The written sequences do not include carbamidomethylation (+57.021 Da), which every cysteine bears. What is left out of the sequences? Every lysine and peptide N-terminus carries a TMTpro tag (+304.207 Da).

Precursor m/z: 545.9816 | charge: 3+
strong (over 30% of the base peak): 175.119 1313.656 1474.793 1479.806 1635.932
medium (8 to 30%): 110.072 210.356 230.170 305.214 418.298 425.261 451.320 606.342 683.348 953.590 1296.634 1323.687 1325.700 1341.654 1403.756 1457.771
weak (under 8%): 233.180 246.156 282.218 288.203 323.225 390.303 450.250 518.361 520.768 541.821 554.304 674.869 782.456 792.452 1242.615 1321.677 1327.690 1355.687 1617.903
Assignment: TKDEEHIR
Match confidence: 0.99
Theoretical neutral mass: 1634.9237 Da; Precursor mass error: -0.5 ppm; Bonds covered: 5 of 7; Order taken from the database: T1-D3
Peak annotations: y1+ at 175.119, y2+ at 288.203, y3+ at 425.261, y4+ at 554.304, y5+ at 683.348, b3+ at 953.590, b4++ at 541.821, b5++ at 606.342, b6++ at 674.869, precursor+ at 1635.932, imm(H) at 110.072, tag ion at 305.214

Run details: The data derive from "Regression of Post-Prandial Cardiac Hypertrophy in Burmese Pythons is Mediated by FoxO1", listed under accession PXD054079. The sample was taken from Python bivittatus. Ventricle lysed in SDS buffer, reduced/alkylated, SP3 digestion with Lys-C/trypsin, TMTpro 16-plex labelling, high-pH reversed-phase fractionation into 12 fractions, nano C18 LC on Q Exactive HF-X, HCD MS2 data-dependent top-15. Recorded for this sample: material: heart ventricle tissue; mixed: pooled feeding timepoints (TMT multiplex). The peptides come from proteins digested with trypsin. Mass spectrometer used: Q Exactive HF-X. Peaks come from MaxQuant's processed lists, in which most multiply charged fragments are given as 1+.